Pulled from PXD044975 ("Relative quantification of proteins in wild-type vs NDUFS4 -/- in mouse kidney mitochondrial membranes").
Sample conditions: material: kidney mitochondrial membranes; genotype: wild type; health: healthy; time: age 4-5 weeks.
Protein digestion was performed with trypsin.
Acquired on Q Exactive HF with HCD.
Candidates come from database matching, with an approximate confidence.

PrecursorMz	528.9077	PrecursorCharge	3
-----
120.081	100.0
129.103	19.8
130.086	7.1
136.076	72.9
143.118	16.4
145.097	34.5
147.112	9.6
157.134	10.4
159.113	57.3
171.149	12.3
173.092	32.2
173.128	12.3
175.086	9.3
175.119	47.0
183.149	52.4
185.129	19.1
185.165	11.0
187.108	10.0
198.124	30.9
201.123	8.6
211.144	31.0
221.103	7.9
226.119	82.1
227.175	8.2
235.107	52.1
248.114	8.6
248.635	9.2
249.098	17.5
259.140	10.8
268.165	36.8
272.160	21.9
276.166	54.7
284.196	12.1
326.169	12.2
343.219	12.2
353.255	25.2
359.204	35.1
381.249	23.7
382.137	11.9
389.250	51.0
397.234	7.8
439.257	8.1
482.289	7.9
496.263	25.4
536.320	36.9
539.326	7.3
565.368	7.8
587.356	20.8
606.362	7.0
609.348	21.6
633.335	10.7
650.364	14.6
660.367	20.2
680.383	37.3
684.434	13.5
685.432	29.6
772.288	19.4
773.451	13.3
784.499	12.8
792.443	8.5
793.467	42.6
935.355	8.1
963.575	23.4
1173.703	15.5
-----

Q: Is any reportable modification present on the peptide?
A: No, there is none to report.

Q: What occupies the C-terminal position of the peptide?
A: R, that is, arginine.

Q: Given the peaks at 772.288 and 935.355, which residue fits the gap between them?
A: Gap: 163.067 | Match: tyrosine (Y) | Residue mass: 163.063

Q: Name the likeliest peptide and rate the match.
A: DFQHEDYNFLTR
Assignment confidence: 99%
Other candidates: -

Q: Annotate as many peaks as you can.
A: [(120.081, "imm F"), (136.076, "imm Y"), (276.166, "y2"), (235.107, "a2"), (389.250, "y3"), (175.119, "y1"), (536.320, "y4"), (772.288, "b6"), (650.364, "y5"), (382.137, "int(HED)"), (259.140, "y2-NH3"), (633.335, "y5-NH3"), (935.355, "b7")]

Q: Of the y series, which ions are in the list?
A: y1, y2, y3, y4 and y5.

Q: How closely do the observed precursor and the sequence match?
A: The calculated m/z comes out at 528.9074, for an error of +0.5 ppm.

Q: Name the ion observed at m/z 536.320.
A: Identity of m/z 536.320: y4 - the last 4 residues (FLTR), charge 1+.